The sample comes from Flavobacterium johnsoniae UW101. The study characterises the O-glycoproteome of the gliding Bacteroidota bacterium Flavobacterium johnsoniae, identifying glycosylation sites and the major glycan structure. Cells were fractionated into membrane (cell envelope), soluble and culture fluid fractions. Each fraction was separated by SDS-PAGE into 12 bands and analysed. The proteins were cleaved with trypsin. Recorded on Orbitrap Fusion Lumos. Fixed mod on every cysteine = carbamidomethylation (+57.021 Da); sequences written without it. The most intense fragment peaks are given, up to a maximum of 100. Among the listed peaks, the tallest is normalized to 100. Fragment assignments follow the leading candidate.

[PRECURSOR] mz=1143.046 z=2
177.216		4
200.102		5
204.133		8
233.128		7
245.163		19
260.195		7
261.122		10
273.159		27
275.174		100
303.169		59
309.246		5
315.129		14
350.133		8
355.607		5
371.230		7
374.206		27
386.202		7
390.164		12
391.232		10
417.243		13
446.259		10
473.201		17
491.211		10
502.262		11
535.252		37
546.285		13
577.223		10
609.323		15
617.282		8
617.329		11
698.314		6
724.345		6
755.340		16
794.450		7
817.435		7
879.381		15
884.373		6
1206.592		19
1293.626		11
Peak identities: y2 +GK = 204.13; y4 +NV = 417.24; y5 +E = 546.29; y8 +TVA = 817.44; y11 +PYE = 1206.59; y12 +S = 1293.63; b2 +(+26.02)-YL = 303.17; b3 +A = 374.21; b4 +Q = 502.26; b7 +DFD = 879.38; a2 = 275.17; int. AQ = 200.10; int. PY-CO = 233.13; int. PY = 261.12; int. AQD = 315.13; int. PYE = 390.16; int. DFDL = 491.21
Ranked matches:
1. (+26.02)-YLAQDFDLSPYETVAENVGK | probable
Modifications: an acetaldehyde adduct on the N-terminus; Calculated mass: 2284.0899 Da; Intensity explained: 58%; Bond coverage: 10 of 19; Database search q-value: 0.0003; Protein: ABC transporter related (Fjoh_0257, A5FNC7); Location: 81-100; Organism: Flavobacterium johnsoniae; Observed mass: 2284.077 Da; Order not shown by the fragments: Y1-L2, D5-D7, P10-E12, T13-A15, N17-V18, G19-K20